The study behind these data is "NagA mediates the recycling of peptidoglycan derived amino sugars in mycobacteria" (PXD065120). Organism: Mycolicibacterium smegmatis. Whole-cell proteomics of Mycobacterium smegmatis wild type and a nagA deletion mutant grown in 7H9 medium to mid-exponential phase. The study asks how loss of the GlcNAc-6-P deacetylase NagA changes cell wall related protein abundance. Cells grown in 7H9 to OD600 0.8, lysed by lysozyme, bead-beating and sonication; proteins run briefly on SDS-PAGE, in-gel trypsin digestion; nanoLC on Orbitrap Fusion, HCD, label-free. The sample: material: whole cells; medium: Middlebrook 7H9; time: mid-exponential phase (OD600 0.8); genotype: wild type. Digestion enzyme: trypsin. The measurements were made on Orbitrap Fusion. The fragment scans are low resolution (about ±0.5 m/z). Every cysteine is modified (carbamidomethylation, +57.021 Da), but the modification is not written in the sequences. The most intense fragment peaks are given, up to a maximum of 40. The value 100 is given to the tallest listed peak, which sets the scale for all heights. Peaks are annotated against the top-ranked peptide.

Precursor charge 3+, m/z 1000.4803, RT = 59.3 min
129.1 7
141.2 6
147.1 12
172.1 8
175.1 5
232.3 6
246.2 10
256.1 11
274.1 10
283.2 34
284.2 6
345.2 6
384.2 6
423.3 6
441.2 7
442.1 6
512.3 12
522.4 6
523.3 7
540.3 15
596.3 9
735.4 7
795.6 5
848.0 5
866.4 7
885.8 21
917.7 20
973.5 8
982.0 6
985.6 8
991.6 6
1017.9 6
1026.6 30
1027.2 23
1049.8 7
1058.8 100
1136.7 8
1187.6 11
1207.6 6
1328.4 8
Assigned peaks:
129.1,y1-H2O
141.2,b2-H2O
147.1,y1
246.2,y2
256.1,b3-H2O
274.1,b3
345.2,b4
866.4,b10-H2O
885.8,y25 3+
917.7,y16 2+
1058.8,y19 2+
1207.6,y10
1328.4,y25 2+
Proposed peptide: GTDAPGQTGVPGQPTDAELAEM[Oxidation]SREELVK (0.90)
Modifications: oxidation on M22 | Chemical formula: C124H203N35O49S | Explained intensity: 46% | Bonds covered: 7 of 28 | Precursor neutral mass: 2998.419 Da | Order taken from the database: G1-D3, P5-V10, P11-Q13, P14-L19, A20-L27